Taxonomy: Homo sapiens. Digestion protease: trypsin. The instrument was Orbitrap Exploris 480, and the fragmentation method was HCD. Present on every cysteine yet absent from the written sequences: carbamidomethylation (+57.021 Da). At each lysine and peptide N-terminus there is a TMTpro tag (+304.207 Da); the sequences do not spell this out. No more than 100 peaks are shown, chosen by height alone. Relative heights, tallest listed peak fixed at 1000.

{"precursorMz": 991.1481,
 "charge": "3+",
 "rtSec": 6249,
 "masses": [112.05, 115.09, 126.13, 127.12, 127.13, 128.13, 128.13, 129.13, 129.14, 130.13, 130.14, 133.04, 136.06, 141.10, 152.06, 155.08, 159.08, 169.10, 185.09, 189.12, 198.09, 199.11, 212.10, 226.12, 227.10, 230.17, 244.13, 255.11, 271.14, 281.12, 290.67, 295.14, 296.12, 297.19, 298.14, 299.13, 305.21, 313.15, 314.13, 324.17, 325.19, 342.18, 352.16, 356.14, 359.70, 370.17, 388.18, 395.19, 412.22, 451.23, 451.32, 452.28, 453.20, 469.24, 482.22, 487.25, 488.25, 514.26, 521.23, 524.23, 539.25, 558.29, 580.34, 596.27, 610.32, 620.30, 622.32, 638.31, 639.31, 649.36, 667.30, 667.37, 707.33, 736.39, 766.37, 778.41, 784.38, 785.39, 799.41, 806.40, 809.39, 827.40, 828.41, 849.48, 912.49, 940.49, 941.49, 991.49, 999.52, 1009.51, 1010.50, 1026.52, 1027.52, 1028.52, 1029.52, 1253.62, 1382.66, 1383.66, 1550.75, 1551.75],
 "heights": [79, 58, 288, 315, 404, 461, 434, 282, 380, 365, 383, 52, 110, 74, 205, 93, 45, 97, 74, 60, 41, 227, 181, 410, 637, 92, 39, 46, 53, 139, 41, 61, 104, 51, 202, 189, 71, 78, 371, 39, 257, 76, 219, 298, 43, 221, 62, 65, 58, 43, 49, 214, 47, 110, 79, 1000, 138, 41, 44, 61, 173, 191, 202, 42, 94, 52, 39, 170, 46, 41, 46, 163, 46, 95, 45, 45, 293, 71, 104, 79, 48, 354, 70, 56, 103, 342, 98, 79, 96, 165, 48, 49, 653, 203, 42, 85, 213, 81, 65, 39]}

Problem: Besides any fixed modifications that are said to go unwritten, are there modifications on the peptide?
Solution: No reportable modification.

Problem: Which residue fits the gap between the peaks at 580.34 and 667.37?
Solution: A residue mass of 87.03, that of serine (S), matches the observed gap of 87.03.

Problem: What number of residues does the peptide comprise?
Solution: The peptide has 26 residues.

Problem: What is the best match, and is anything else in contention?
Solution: FQSCLSPEEPAPESPQVPEAPGGSAV
ID confidence: 0.99

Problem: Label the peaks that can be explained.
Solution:
y2+	189.12
y6+	487.25
y7+	558.29
y9+	784.38
b1+	452.28
b2+	580.34
b3+	667.37
b4+	827.40
b5+	940.49
b6+	1027.52
b8+	1253.62
b9+	1382.66
b11+	1550.75
y6-H2O+	469.24
y9-H2O+	766.37
b3-H2O+	649.36
b4-H2O+	809.39
b6-H2O+	1009.51
a4+	799.41
a5+	912.49
a6+	999.52
internal PGG	212.10
internal APG	226.12
internal SPQ-H2O	295.14
internal SPE-H2O	296.12
internal EPA	298.14
internal PGGS	299.13
internal SPQ	313.15
internal SPE	314.13
internal PQV	325.19
internal PEE	356.14
internal PGGSA	370.17
internal EPAP	395.19
internal SPQV	412.22
internal PEEP	453.20
internal PAPES	482.22
internal PEEPA	524.23
internal PESPQ	539.25
internal PQVPEA	622.32
internal PESPQV	638.31
imm(C(cam))	133.04
tag ion	305.21
reporter ion	126.13
reporter ion	127.12
reporter ion	127.13
reporter ion	128.13
reporter ion	128.13
reporter ion	129.13
reporter ion	129.14
reporter ion	130.13
reporter ion	130.14
y6+ 13C	488.25
internal PESPQV 13C	639.31
y9+ 13C	785.39
b4+ 13C	828.41
b5+ 13C	941.49
b6-H2O+ 13C	1010.50
b6+ 13C	1028.52
b6+ 13C2	1029.52
b9+ 13C	1383.66
b11+ 13C	1551.75